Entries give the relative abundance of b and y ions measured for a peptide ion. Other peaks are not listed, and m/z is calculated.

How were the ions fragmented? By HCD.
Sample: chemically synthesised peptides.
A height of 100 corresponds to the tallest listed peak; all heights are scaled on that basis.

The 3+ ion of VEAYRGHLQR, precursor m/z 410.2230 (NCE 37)
175.119 79 y1+
229.118 16 b2+
277.164 7 y4++
303.178 20 y2+
305.675 6 y5++
383.725 8 y6++
416.262 24 y3+
465.257 14 y7++
500.775 99 y8++
553.320 15 y4+
565.297 100 y9++
610.342 61 y5+

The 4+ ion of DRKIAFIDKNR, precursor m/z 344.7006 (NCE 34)
175.119 46 y1+
200.619 21 b3++
209.132 9 y3++
257.161 12 b4++
266.646 9 y4++
272.135 55 b2+
289.162 100 y2+
292.679 8 b5++
323.188 28 y5++
366.214 10 b6++
396.722 26 y6++
400.230 67 b3+
401.228 13 b10+++
417.257 58 y3+
422.756 2 b7++
432.240 14 y7++
513.314 6 b4+
532.284 62 y4+
584.352 7 b5+
645.368 29 y5+
731.420 8 b6+
792.436 4 y6+
863.473 1 y7+

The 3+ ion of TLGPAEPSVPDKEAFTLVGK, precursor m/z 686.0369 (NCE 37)
147.113 18 y1+
204.134 100 y2+
215.139 73 b2+
272.160 16 b3+
303.203 47 y3+
416.287 13 y4+
440.250 5 b5+
496.792 7 y9++
517.334 19 y5+
554.306 4 y10++
569.293 6 b6+
602.832 43 y11++
652.366 10 y12++
661.335 3 b13++
664.403 16 y6+
666.346 1 b7+
695.882 3 y13++
735.440 23 y7+
744.409 52 y14++
753.378 5 b8+
808.930 4 y15++
844.449 7 y16++
852.446 1 b9+
864.483 18 y8+
892.975 3 y17++
921.486 5 y18++
992.578 15 y9+
1107.604 8 y10+
1204.657 84 y11+
1303.726 4 y12+
1390.758 5 y13+
1487.810 25 y14+
1539.769 2 b15+
1616.853 1 y15+
1687.890 1 y16+

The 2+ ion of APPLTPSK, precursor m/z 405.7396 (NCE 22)
169.097 27 b2+
321.695 9 y6++
331.198 6 y3+
370.221 46 y7++
432.245 3 y4+
545.329 2 y5+
642.382 100 y6+
739.435 2 y7+

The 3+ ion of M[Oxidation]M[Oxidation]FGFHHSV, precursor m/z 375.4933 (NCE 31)
118.086 75 y1+
205.118 67 y2+
240.122 13 y4++
295.078 17 b2+
313.656 21 y5++
342.177 100 y3+
415.701 30 y7++
442.146 5 b3+
479.236 51 y4+
489.219 24 y8++
646.236 5 b5+
683.326 42 y6+
783.295 9 b6+